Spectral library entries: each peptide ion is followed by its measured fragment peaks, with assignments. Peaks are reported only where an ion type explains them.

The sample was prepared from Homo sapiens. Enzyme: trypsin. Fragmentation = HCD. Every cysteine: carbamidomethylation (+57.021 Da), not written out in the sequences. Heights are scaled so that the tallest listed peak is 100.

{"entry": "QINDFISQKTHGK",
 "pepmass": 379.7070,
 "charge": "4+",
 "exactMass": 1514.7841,
 "moz": [393.2204, 120.0821, 453.2131, 570.3412, 341.1942, 129.1035, 449.7633, 204.1364, 147.1141, 471.2238, 600.2842, 454.2013, 785.4308, 130.0873, 216.0998, 214.1564, 618.2961, 340.6981, 338.1868, 384.2175, 230.0797, 339.1685, 110.0724, 225.1254, 523.3007, 552.3306, 242.1514, 698.4003, 377.1487, 186.1256, 572.2919],
 "intensity": [100, 95, 52, 46, 38, 36, 35, 31, 24, 23, 22, 21, 21, 18, 14, 13, 13, 13, 12, 12, 11, 11, 11, 10, 10, 9, 9, 9, 8, 8, 8],
 "ion": ["y7(2+)", "imm. F", "b4-H2O", "y5", "y3", "y1-H2O", "y8(2+)", "y2", "y1", "b4", "b5-H2O", "b4-NH3", "y7", "y1-NH3", "int. SQ", "a2", "b5", "y6-H2O(2+)", "b3-H2O", "y7-H2O(2+)", "int. ND", "b3-NH3", "imm. H", "b2-NH3", "y9(2+)", "y5-H2O", "b2", "y6", "int. NDF", "y2-H2O", "y10-NH3(2+)"]}
Certainty: 0.99

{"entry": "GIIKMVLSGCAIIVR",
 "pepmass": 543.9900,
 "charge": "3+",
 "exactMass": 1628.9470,
 "moz": [175.1191, 143.1180, 571.3926, 387.2717, 500.3556, 133.0431, 642.4014, 875.4764, 788.4440, 274.1868, 731.4223, 257.1603, 171.1132, 158.0923, 755.4890, 104.0532, 284.1973],
 "intensity": [100, 68, 67, 67, 56, 41, 30, 25, 25, 22, 20, 18, 18, 16, 13, 9, 9],
 "ion": ["y1", "a2", "y5", "y3", "y4", "imm. C(cam)", "b6", "y8", "y7", "y2", "y6", "y2-NH3", "b2", "y1-NH3", "b7", "imm. M", "b3"]}
Certainty: 0.99

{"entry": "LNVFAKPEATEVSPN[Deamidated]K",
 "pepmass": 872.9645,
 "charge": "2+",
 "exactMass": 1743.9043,
 "moz": [1072.5266, 359.1935, 545.3070, 228.1349, 327.2042, 759.4077, 1200.6112, 864.4614, 709.8661, 129.1033, 446.2276, 474.2759, 1271.6449, 673.4067, 1386.7299, 863.9584, 528.2837, 147.1132, 1418.7207, 347.2088, 200.1402, 1299.6719, 517.3148, 432.2279, 636.3363, 341.1836, 816.4191, 361.1883, 600.8090, 262.1401, 130.0868],
 "intensity": [100, 35, 29, 29, 28, 26, 23, 21, 19, 16, 16, 15, 14, 14, 12, 11, 10, 9, 9, 8, 8, 7, 6, 4, 3, 3, 3, 3, 2, 2, 2],
 "ion": ["y10", "y3", "b5", "b2", "b3", "y14(2+)", "b11", "precursor-NH3(2+)", "y13(2+)", "y1-H2O", "y4", "b4", "y12", "b6", "b13", "precursor-H2O(2+)", "b5-NH3", "y1", "y13", "int. FAK", "a2", "b12", "a5", "int. NVFA", "y12(2+)", "y3-H2O", "y15(2+)", "int. NVF", "b11(2+)", "y2", "y1-NH3"]}
Certainty: 0.99

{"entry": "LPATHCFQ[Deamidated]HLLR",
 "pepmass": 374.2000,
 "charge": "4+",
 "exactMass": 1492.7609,
 "moz": [110.0724, 538.3498, 401.2898, 460.9029, 556.2822, 974.4965, 141.1033, 288.2047, 175.1203, 606.8048, 642.3239, 169.0984, 239.1156, 345.9296, 346.1802, 269.6786, 487.7516, 428.5526, 120.0819, 371.5244, 371.1906, 404.8726, 270.1469, 183.1504, 633.3146, 310.1526, 598.2939, 211.1207, 547.7673],
 "intensity": [100, 97, 97, 91, 73, 70, 64, 64, 58, 52, 46, 40, 40, 39, 37, 35, 34, 31, 25, 23, 19, 15, 13, 13, 12, 10, 9, 9, 9],
 "ion": ["imm. H", "y4", "y3", "y11(3+)", "y8(2+)", "y7", "int. PA-CO", "y2", "y1", "y9(2+)", "y10(2+)", "int. PA", "int. TH", "y11(4+)", "y11(4+) 13C", "y4(2+)", "y7(2+)", "y10(3+)", "imm. F", "y8(3+) 13C", "y8(3+)", "y9(3+)", "int. PAT", "a2", "y10-H2O(2+)", "int. ATH", "y9-NH3(2+)", "int. TH-CO", "y8-NH3(2+)"]}
Certainty: 0.99